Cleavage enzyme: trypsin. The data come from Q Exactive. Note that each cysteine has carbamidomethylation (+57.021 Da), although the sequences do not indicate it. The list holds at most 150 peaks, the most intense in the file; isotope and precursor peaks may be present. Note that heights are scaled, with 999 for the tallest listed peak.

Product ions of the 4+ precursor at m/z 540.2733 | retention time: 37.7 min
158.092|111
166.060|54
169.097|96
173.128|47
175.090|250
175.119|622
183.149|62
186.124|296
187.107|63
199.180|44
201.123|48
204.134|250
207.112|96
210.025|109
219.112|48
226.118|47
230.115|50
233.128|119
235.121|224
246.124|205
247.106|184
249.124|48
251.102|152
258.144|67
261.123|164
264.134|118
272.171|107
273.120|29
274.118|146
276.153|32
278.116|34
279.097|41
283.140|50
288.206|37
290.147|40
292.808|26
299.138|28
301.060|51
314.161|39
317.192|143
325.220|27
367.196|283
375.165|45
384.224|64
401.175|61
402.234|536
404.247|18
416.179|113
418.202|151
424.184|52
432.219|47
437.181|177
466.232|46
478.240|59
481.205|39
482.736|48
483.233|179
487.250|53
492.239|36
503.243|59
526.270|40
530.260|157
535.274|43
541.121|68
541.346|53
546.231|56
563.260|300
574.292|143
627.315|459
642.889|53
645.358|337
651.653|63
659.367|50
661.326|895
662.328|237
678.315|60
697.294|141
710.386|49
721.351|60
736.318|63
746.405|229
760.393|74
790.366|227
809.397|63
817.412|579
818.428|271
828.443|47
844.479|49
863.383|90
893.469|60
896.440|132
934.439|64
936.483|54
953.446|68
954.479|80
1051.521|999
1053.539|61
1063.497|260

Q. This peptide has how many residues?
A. A total of 20 residues.

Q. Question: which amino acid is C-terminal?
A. It is arginine (R).

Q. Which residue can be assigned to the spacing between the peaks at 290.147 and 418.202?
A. The distance between the peaks is 128.055, which fits the residue mass of glutamine (Q), 128.059.

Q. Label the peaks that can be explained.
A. 175.119 (y1); 290.147 (y2); 418.202 (y3); 574.292 (y5); 661.326 (y6); 760.393 (y7); 817.412 (y8); 954.479 (y9); 1051.521 (y10); 526.270 (y10^2); 828.443 (y15^2); 158.092 (y1-NH3); 273.120 (y2-NH3); 401.175 (y3-NH3); 936.483 (y9-H2O); 175.090 (a2); 416.179 (int(GKDD)); 478.240 (int(PHGVS)); 662.328 (y6 isotope)

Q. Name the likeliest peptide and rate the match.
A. AMGKDDFTKIPHGVSGVQDR
Match confidence: near certain, 99%

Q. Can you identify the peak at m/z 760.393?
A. For m/z 760.393, the assignment is y7: the last 7 residues (VSGVQDR), charge 1+.

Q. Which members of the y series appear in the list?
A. y1, y2, y3, y5, y6, y7, y8, y9, y10 and y15.

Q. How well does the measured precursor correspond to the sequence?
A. Computed m/z 540.2732, giving +0.2 ppm error.

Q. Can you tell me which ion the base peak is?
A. The signal at m/z 1051.521 corresponds to y10, namely the last 10 residues (PHGVSGVQDR), charge 1+.